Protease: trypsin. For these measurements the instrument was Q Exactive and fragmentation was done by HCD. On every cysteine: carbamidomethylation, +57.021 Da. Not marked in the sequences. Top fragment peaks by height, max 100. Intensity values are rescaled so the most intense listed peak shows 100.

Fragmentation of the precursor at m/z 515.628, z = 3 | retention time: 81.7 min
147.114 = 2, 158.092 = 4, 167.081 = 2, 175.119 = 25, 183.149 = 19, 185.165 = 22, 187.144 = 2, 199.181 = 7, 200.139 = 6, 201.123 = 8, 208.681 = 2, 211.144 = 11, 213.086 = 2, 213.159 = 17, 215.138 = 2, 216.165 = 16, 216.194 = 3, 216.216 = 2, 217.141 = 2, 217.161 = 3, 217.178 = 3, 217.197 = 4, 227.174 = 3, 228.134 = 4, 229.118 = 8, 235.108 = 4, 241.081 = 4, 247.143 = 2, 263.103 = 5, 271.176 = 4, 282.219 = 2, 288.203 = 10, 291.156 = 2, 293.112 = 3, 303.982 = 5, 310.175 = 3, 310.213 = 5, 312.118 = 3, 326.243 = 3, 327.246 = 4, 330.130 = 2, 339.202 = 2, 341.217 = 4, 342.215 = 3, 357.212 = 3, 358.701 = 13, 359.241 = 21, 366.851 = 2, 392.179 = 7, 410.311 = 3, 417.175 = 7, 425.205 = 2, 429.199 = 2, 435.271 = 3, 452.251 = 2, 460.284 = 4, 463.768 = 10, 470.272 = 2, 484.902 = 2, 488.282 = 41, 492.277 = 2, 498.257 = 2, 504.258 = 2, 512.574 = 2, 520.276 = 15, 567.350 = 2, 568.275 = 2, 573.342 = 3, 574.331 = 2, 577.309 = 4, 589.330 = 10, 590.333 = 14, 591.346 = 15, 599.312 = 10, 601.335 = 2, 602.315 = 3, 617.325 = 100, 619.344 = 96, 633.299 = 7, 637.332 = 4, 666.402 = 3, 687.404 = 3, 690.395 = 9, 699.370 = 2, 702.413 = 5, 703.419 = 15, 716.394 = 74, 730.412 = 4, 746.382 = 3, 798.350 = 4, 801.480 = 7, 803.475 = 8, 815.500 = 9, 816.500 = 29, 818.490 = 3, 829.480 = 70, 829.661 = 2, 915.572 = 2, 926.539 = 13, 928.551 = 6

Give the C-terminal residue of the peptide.
R = arginine.

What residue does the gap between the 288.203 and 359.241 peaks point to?
Difference 71.038, in line with alanine (A) (residue mass 71.037).

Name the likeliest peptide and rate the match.
KVEYVPLVEEALR - very high

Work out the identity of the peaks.
y1-NH3 (158.092) | y1 (175.119) | int(VE-CO) (201.123) | b2-NH3 (211.144) | int(VE) (229.118) | y2-NH3 (271.176) | y2 (288.203) | int(EY) (293.112) | b5++ (310.175) | int(VPL) (310.213) | int(EEA-H2O) (312.118) | int(EEA) (330.130) | b3-H2O (339.202) | y3-NH3 (342.215) | b3 (357.212) | b6++ (358.701) | y3 (359.241) | int(VEY) (392.179) | int(VEEA) (429.199) | y8++ (463.768) | y4-H2O (470.272) | y4 (488.282) | b4 (520.276) | a5 (591.346) | y5-H2O (599.312) | b5-H2O (601.335) | b5-NH3 (602.315) | y5 (617.325) | b5 (619.344) | b6-NH3 (699.370) | b6 (716.394) | a7 (801.480) | b7 (829.480) | b8 (928.551)
Probable co-eluting peptide: LVLLEATIR [z=2] - b2 (213.159) | b3 (326.243) | y4 (460.284) | y5 (589.330) | y6 (702.413) | y7 (815.500)